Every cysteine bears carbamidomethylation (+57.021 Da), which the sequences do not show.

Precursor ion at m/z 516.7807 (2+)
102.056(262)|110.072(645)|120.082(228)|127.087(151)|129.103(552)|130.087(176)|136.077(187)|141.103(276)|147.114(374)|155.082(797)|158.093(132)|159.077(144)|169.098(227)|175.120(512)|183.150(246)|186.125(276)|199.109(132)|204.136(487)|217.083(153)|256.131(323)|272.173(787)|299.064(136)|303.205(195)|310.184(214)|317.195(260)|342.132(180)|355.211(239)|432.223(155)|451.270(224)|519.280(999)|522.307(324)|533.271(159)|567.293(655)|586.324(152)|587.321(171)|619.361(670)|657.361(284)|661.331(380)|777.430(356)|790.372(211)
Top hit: PGTPIPDHAK
Confidence: high, 99%
Error: +6.6 ppm; Explained intensity: 33%; Bond coverage: 5 of 9; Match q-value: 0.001; Protein: Succinate dehydrogenase [ubiquinone] flavoprotein subunit, mitochondrial (SDH12, Q5A1E8); Observed mass: 1031.547 Da; Peptide ends: one end was not made by the enzyme; Residues whose order the peaks leave open: P1-G2, P4-I5, P6-D7, H8-A9
Annotation:
147.114 → y1
355.211 → y3
567.293 → y5
777.430 → y7
155.082 → b2
256.131 → b3
129.103 → y1-H2O
130.087 → y1-NH3
127.087 → a2
110.072 → immonium H

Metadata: Taxonomy: Candida albicans. Conditions of this sample: material: isolated mitochondria; extract: FASP trypsin digest. Enzymatic digestion was performed using trypsin. Instrument: LTQ Orbitrap Elite (fragmentation by HCD).